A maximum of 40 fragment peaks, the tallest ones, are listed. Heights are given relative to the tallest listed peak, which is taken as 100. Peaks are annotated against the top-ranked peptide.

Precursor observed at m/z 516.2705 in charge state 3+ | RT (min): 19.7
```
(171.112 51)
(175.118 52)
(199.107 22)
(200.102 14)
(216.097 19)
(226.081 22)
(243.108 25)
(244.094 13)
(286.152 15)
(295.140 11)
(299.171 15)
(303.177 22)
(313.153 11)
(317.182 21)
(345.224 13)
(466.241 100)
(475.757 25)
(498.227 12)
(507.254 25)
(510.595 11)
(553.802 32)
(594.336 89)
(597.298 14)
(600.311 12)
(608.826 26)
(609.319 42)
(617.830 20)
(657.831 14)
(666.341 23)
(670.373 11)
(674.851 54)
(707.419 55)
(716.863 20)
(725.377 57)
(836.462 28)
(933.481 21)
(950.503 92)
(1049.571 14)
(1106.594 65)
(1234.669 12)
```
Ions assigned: y1 +R at 175.118; y2 +Q at 303.177; y3 +Y at 466.241; y4 +K at 594.336; y5 +L at 707.419; y6 +E at 836.462; y7 +N at 950.503; y7++ at 475.757; y8 +V at 1049.571; y9 +G at 1106.594; y9++ at 553.802; y10++ +Q at 617.830; y11++ +N at 674.851; y12++ +T at 725.377; b2 +PT at 199.107; b3 +N at 313.153; b5 +QG at 498.227; b6 +V at 597.298; y2-NH3 at 286.152; y7-NH3 at 933.481; y10-H2O++ at 608.826; y10-NH3++ at 609.319; y11-NH3++ at 666.341; y12-NH3++ at 716.863; b3-H2O at 295.140; a2 at 171.112; prec-NH3+++ at 510.595; int TN at 216.097; int NE-H2O at 226.081; int NQ at 243.108; int NE at 244.094
Match: PTNQGVNELKYQR 99%
Modified residues: none; Formula: C66H107N21O22; Theoretical neutral mass: 1545.7900 Da; Matched intensity: 89%; Backbone bonds with an ion: 12 of 12; Neutral mass: 1545.790 Da; Order not fixed by the main ion series: none

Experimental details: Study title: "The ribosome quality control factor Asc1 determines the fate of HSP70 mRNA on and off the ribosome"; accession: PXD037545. The sample was taken from Saccharomyces cerevisiae. Sample details: strain: BY4741; material: cell lysate; genotype: Asc1-3xFLAG tagged; treatment: heat shock 42°C; time: 1 h; medium: YPD; extract: anti-FLAG immunoprecipitation. The proteins underwent trypsin digestion. For these measurements the instrument was Orbitrap Fusion.